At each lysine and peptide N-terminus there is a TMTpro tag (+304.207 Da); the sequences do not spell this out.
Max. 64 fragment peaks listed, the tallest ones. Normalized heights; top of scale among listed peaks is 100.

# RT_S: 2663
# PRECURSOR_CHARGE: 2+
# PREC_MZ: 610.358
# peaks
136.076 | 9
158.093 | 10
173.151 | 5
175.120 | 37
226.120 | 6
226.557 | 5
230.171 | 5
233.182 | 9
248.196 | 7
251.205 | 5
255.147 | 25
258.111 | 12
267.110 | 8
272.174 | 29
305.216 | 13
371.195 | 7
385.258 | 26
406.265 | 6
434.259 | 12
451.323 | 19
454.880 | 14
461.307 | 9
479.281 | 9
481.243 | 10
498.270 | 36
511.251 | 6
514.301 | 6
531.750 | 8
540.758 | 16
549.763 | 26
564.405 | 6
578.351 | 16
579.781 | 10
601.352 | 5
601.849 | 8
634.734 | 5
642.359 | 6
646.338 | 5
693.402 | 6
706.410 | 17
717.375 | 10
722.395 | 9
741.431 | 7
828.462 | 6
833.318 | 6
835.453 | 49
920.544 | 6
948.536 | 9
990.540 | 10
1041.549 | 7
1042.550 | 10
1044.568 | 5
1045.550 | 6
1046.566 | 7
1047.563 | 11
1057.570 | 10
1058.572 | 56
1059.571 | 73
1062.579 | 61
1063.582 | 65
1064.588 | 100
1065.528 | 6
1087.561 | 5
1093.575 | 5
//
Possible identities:
- SSVQEIPR	near certain, 99%
PTMs: only the fixed ones | Formula: C46[13C]7H91N13[15N]2O17 | Explained intensity: 28% | Bond coverage: 7 of 7 | Protein's organism: Mus musculus | Precursor neutral mass: 1218.701 Da | Residues whose order the peaks leave open: none
Explained peaks: y1 = 175.120, y2 = 272.174, y3 = 385.258, y4 = 514.301, y5 = 642.359, y6 = 741.431, y7 = 828.462, b2 = 479.281, b3 = 578.351, b4 = 706.410, b5 = 835.453, b6 = 948.536, y1-NH3 = 158.093, y2-NH3 = 255.147, a6 = 920.544, precursor-H2O^2+ = 601.352, QEI internal = 371.195, cleaved tag = 305.216

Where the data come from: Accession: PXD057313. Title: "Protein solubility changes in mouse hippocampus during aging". Organism(s): Mus musculus. The study examines how protein solubility changes in the mouse hippocampus during aging, profiling soluble and insoluble protein fractions. Samples from different ages and fractions were labelled with 18-plex TMT, pooled, and fractionated by basic pH reverse phase chromatography, so each run holds all conditions. Sample conditions: run type: fraction series; material: hippocampus; fraction: 27. Digestion protease: trypsin. Acquisition: HCD on Orbitrap Exploris 480.